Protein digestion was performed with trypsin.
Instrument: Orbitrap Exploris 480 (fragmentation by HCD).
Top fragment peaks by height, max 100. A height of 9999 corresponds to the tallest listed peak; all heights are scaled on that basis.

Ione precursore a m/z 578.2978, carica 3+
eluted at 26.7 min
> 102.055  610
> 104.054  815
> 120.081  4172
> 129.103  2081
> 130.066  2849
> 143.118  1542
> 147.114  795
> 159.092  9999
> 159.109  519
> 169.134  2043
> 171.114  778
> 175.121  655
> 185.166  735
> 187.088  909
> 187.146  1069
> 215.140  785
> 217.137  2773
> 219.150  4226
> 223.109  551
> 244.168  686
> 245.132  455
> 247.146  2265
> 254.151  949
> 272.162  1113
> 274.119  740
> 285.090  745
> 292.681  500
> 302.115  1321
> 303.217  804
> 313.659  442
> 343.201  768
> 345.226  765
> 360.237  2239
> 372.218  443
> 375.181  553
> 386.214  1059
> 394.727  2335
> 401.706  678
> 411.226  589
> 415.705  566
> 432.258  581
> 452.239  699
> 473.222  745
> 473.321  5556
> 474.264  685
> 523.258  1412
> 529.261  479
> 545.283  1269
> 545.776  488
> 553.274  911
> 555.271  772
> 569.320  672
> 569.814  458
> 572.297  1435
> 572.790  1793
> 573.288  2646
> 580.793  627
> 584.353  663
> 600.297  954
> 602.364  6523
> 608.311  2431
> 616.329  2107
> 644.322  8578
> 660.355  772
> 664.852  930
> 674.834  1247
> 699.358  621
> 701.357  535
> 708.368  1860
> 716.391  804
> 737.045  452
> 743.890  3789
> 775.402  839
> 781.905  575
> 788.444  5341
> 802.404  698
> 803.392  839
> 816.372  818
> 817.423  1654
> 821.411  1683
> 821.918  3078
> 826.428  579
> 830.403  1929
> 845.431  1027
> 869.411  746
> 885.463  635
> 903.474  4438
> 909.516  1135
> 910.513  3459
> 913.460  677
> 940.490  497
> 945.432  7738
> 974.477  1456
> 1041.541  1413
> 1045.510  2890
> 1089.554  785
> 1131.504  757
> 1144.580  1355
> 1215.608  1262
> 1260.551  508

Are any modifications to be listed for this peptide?
No modification to report.

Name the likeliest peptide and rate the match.
MRSPTAWDWELGRK (near certain, 99%)

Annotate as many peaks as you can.
147.114 → y1
303.217 → y2
360.237 → y3
473.321 → y4
602.364 → y5
788.444 → y6
394.727 → y6²⁺
903.474 → y7
452.239 → y7²⁺
1089.554 → y8
545.283 → y8²⁺
580.793 → y9²⁺
375.181 → b3
573.288 → b5
644.322 → b6
830.403 → b7
415.705 → b7²⁺
945.432 → b8
473.222 → b8²⁺
1131.504 → b9
1260.551 → b10
129.103 → y1-H2O
584.353 → y5-H2O
292.681 → y5-H2O²⁺
386.214 → y6-NH3²⁺
885.463 → y7-H2O
555.271 → b5-H2O
313.659 → b6-H2O²⁺
616.329 → a6
802.404 → a7
572.297 → precursor-H2O³⁺
143.118 → internal-LG-CO
171.114 → internal-LG
274.119 → internal-WD-CO
302.115 → internal-WD
102.055 → imm(E)
104.054 → imm(M)
159.092 → imm(W)
Another precursor seems to contribute: VFASIAVAEEFHEKR [z=3] - y1 175.121, b2 247.146, y3 432.258, y4 569.320, y5 716.391, y6 845.431, y7 974.477, y8 1045.510, y9 1144.580